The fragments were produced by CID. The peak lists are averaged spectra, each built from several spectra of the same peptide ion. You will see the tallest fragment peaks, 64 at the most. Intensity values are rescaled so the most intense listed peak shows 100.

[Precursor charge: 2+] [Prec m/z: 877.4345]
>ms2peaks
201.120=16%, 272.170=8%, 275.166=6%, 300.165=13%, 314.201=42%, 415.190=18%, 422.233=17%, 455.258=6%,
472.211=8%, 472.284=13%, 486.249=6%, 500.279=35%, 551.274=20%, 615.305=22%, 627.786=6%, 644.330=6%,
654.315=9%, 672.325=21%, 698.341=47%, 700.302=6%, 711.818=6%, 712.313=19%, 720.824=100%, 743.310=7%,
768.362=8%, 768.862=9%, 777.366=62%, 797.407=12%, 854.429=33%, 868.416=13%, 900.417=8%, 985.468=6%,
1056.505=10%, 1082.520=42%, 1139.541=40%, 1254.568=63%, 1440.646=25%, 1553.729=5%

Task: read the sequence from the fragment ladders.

Precursor neutral mass is 1752.854 Da (m/z 877.4345, charge state 2+).

From the C-terminus, the y series, with water plus one proton (19.018) as its origin:
y2 275.166: +256.148 = a gap consistent with K + Q
y3 422.233: +147.067 = F
y4 551.274: +129.041 = E
y5 698.341: +147.067 = F
y6 797.407: +99.066 = V
y7 854.429: +57.022 = G
y8 985.468: +131.039 = M
y9 1082.520: +97.052 = P
y10 1139.541: +57.021 = G
y11 1254.568: +115.027 = a mass that would fit D
y12 1440.646: +186.078 = W
y13 1553.729: +113.083 = L/I
Difference between MH+ and the last y ion: 200.13 = a gap consistent with L/I + S, or T + V

b ladder (N-terminus first), start = proton (1.007):
b2 201.120: +200.113 = a gap consistent with L/I + S, or T + V
b3 314.201: +113.081 = L/I
b4 500.279: +186.078 = W
b5 615.305: +115.026 = a mass that would fit D
b6 672.325: +57.020 = G
b8 900.417: +228.092 = a gap consistent with D + L/I, or E + V, or M + P, or N + N
b ion 1056.505: +156.088 = a gap consistent with R, or G + V

Sequence with mass gaps: <200.113>LW<115.026>GPMGVFEF<256.148>. Mass does not tell L from I, so L stands for either.

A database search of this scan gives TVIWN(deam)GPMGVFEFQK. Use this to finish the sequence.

200.113 Da is TV, whose residues add up to 200.116.
115.026 Da is N(deam), whose residues add up to 115.027.
256.148 Da is QK, whose residues add up to 256.154.
Calculated mass 1752.855 Da; observed 1752.854 Da.

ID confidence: firm
Peak annotations:
720.824 y12++
1254.568 y11
777.366 y13++
698.341 y5
314.201 b3
1082.520 y9
1139.541 y10
500.279 b4
854.429 y7
1440.646 y12
615.305 b5
672.325 b6
551.274 y4
712.313 y12-NH3++
415.190 internal IWN(deam)
422.233 y3
201.120 b2
300.165 internal IW
472.284 a4
868.416 p-H2O++
797.407 y6
1056.505 b10
654.315 b6-H2O
768.862 y13-H2O++ isotope
272.170 internal IW-CO
472.211 internal IWN(deam)G
900.417 b8
768.362 y13-H2O++
711.818 y12-H2O++
627.786 y11++
275.166 y2
985.468 y8
644.330 a6
1553.729 y13